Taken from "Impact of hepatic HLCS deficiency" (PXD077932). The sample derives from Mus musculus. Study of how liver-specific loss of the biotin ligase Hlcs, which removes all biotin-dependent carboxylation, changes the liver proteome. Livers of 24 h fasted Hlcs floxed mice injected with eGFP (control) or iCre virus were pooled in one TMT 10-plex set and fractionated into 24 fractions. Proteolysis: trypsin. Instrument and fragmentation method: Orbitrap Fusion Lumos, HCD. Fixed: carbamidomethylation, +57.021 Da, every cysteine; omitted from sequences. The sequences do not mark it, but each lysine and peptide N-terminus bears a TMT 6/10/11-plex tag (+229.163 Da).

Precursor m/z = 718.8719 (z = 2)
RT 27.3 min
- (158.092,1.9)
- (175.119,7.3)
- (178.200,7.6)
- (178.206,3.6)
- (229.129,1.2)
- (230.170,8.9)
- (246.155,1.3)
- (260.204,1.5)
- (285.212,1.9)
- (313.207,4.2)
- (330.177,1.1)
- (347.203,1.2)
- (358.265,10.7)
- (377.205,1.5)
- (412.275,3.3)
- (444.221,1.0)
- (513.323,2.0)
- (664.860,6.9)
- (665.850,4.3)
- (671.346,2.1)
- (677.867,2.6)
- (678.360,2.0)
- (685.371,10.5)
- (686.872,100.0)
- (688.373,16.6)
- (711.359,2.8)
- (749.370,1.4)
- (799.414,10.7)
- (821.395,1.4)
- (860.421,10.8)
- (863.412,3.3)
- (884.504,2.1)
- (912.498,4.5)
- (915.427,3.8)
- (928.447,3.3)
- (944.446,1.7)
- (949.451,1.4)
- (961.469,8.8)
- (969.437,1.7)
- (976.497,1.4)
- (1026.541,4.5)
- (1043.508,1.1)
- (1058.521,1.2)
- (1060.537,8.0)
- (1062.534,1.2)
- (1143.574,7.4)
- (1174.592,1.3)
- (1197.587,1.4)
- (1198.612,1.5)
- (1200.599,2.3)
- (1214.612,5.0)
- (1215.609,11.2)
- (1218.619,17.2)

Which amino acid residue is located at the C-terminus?
Arginine [R].

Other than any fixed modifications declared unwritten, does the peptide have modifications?
Reportable modification: yes; oxidation on M1.

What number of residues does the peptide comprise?
Length: 11 residues.

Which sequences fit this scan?
M(ox)VTGDNINTAR (prob. 99%)

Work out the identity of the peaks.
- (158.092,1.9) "y1-NH3"
- (175.119,7.3) "y1"
- (178.200,7.6) "n/a"
- (178.206,3.6) "n/a"
- (229.129,1.2) "y2-NH3"
- (230.170,8.9) "cleaved tag"
- (246.155,1.3) "y2"
- (260.204,1.5) "n/a"
- (285.212,1.9) "n/a"
- (313.207,4.2) "n/a"
- (330.177,1.1) "y3-NH3"
- (347.203,1.2) "y3"
- (358.265,10.7) "n/a"
- (377.205,1.5) "b1"
- (412.275,3.3) "b2-CH4SO"
- (444.221,1.0) "y4-NH3"
- (513.323,2.0) "b3-CH4SO"
- (664.860,6.9) "n/a"
- (665.850,4.3) "n/a"
- (671.346,2.1) "y6-NH3"
- (677.867,2.6) "n/a"
- (678.360,2.0) "n/a"
- (685.371,10.5) "b5-CH4SO"
- (686.872,100.0) "precursor-CH4SO^2"
- (688.373,16.6) "y6"
- (711.359,2.8) "n/a"
- (749.370,1.4) "b5"
- (799.414,10.7) "b6-CH4SO"
- (821.395,1.4) "n/a"
- (860.421,10.8) "y8"
- (863.412,3.3) "b6"
- (884.504,2.1) "n/a"
- (912.498,4.5) "b7-CH4SO"
- (915.427,3.8) "n/a"
- (928.447,3.3) "n/a"
- (944.446,1.7) "y9-NH3"
- (949.451,1.4) "n/a"
- (961.469,8.8) "y9"
- (969.437,1.7) "n/a"
- (976.497,1.4) "b7"
- (1026.541,4.5) "b8-CH4SO"
- (1043.508,1.1) "y10-NH3"
- (1058.521,1.2) "n/a"
- (1060.537,8.0) "y10"
- (1062.534,1.2) "n/a"
- (1143.574,7.4) "n/a"
- (1174.592,1.3) "n/a"
- (1197.587,1.4) "n/a"
- (1198.612,1.5) "n/a"
- (1200.599,2.3) "n/a"
- (1214.612,5.0) "n/a"
- (1215.609,11.2) "n/a"
- (1218.619,17.2) "n/a"

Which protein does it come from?
Plasma membrane calcium-transporting ATPase 2 (Atp2b2, Q9R0K7), residues 684 to 694 (other genes whose proteins hold it: 2).